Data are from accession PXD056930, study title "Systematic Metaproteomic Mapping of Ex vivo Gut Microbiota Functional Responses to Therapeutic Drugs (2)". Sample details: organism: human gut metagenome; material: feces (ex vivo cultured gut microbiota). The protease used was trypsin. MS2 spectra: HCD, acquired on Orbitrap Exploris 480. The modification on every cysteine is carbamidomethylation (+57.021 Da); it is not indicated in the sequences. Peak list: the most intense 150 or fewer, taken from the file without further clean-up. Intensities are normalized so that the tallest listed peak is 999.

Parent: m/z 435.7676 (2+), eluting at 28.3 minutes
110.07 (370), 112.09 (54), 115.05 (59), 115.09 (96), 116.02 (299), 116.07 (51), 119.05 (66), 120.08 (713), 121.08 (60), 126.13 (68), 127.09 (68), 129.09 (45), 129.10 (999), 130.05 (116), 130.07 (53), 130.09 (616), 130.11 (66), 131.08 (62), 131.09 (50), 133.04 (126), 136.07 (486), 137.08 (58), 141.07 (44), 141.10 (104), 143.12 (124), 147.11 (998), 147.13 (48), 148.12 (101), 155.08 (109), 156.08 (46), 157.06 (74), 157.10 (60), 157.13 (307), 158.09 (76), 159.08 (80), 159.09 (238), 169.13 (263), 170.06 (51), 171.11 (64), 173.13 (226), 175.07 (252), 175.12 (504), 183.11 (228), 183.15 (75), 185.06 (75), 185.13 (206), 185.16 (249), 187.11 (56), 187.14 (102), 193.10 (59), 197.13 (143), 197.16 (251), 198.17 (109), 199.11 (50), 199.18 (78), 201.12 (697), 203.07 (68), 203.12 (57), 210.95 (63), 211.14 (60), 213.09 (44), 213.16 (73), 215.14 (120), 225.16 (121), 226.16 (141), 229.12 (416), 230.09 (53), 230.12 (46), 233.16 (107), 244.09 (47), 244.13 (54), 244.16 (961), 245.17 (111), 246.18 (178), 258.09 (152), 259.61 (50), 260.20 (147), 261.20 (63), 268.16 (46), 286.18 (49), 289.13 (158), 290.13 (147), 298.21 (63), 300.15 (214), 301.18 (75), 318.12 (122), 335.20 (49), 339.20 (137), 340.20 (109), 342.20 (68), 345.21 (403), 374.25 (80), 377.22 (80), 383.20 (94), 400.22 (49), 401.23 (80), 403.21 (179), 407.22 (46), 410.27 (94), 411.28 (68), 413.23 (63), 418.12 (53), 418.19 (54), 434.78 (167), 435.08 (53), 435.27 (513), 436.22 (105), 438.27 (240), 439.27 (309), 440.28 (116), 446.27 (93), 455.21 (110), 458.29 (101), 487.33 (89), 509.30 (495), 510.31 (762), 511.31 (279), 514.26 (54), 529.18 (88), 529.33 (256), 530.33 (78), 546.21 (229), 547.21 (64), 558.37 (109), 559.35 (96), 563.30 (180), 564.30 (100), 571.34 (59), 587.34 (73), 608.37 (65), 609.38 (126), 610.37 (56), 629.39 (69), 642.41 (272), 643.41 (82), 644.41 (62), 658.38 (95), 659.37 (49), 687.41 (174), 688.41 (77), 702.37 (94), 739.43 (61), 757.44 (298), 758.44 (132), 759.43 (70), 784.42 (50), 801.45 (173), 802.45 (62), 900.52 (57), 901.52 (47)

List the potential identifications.
  LDLAITPK [99%]

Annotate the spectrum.
147.11 y1, 244.16 y2, 345.21 y3, 458.29 y4, 529.33 y5, 642.41 y6, 757.44 y7, 229.12 b2, 342.20 b3, 413.23 b4, 129.10 y1-H2O, 130.09 y1-NH3, 226.16 y2-H2O, 739.43 y7-H2O, 201.12 a2, 268.16 int(AIT-H2O), 286.18 int(AIT), 298.21 int(LAI), 300.15 int(DLA), 131.09 y1-NH3 iso1, 148.12 y1 iso1, 230.12 b2 iso1, 245.17 y2 iso1, 530.33 y5 iso1, 643.41 y6 iso1, 644.41 y6 iso2, 758.44 y7 iso1

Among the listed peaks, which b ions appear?
b2, b3 and b4.